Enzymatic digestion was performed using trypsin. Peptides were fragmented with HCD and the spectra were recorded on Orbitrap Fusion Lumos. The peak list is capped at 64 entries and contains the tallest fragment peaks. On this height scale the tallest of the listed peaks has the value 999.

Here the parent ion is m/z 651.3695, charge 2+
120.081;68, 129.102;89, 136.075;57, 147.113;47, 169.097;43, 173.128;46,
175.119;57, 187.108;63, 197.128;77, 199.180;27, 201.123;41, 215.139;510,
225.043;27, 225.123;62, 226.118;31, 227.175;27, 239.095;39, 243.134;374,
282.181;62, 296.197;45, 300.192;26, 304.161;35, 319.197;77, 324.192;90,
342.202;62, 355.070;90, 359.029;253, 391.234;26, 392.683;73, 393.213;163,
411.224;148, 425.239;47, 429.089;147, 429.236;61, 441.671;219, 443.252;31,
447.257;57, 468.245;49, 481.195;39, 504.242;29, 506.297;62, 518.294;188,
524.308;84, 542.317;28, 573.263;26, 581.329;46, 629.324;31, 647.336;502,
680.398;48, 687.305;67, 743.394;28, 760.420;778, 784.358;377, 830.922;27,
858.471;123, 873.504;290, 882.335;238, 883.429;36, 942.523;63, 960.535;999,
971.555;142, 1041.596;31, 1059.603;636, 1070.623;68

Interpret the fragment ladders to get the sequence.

The precursor, m/z 651.3695 with charge state 2+, has neutral mass 1300.724 Da.

From the C-terminus, the y series, with water plus one proton (19.018) as its origin:
y1 147.113: +128.095 = K
y3 319.197: +172.084 = possibly A + T (order not shown)
y4 447.257: +128.060 = Q
y5 518.294: +71.037 = A
y6 647.336: +129.042 = E
y7 760.420: +113.084 = L/I
y8 873.504: +113.084 = L/I
y9 960.535: +87.031 = S
y10 1059.603: +99.068 = V
How far from the last y ion to MH+? 242.13 = possibly E + L/I, or K + N (order not shown)

In the b series, reading runs from the N-terminus and begins at a proton (1.007):
b2 243.134: +242.127 = possibly E + L/I, or K + N (order not shown)
b3 342.202: +99.068 = V
b4 429.236: +87.034 = S
b5 542.317: +113.081 = L/I

That gives [gap 242.127]VSLLEAQ[gap 172.084]K; these steps do not settle the rest. L is written for L/I.

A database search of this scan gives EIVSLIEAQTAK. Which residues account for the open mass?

242.127 Da is EI, whose residues add up to 242.127.
172.084 Da is TA, whose residues add up to 172.085.
Whole peptide: calculated 1300.724 Da, measured 1300.724.

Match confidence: firm
What each peak is: {"129.102": "y1-H2O", "147.113": "y1", "169.097": "int(VS-H2O)", "187.108": "int(VS)", "199.180": "int(LI-CO)", "201.123": "y2-NH3", "215.139": "a2", "225.123": "b2-H2O", "227.175": "int(LI)", "243.134": "b2", "282.181": "int(IVS-H2O)", "300.192": "int(IVS)", "319.197": "y3", "324.192": "b3-H2O", "342.202": "b3", "411.224": "b4-H2O", "429.236": "b4", "443.252": "int(SLIE)", "447.257": "y4", "518.294": "y5", "524.308": "b5-H2O", "542.317": "b5", "629.324": "y6-H2O", "647.336": "y6", "743.394": "y7-NH3", "760.420": "y7", "873.504": "y8", "942.523": "y9-H2O", "960.535": "y9", "1041.596": "y10-H2O", "1059.603": "y10"}